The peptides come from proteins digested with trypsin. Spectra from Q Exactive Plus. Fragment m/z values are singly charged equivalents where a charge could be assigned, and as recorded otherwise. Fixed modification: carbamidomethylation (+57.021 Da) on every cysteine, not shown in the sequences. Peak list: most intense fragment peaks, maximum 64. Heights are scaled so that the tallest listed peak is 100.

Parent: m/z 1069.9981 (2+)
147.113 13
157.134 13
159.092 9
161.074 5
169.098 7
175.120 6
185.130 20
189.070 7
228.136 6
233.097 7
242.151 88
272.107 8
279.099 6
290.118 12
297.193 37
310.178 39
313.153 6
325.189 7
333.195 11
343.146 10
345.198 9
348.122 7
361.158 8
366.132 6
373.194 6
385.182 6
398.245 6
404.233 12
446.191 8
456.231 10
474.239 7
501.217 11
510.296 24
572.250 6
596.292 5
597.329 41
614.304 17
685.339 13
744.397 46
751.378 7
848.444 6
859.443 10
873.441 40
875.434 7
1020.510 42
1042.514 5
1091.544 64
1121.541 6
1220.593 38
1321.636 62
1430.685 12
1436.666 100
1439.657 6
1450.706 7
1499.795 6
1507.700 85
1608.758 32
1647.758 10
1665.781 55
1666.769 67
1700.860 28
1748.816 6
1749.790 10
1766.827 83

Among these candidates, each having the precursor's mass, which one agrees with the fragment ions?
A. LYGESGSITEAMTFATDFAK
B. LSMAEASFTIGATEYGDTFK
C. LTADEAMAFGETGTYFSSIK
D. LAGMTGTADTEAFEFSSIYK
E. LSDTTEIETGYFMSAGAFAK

(D)

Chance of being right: 0.99
Assigned peaks: y1 147.113, a2 157.134, int GM-CO 161.074, b2 185.130, int GM 189.070, int MT 233.097, b3 242.151, int GMT-H2O 272.107, int GMT 290.118, y2 310.178, a4 345.198, int AGMT 361.158, b4 373.194, b5-H2O 456.231, b5 474.239, y4 510.296, y5 597.329, b7-H2O 614.304, b8-H2O 685.339, y6 744.397, y7 873.441, y8 1020.510, y9 1091.544, y10 1220.593, y11 1321.636, y12 1436.666, y13 1507.700, y14 1608.758, y15-H2O 1647.758, y15 1665.781, y16-H2O 1748.816, y16-NH3 1749.790, y16 1766.827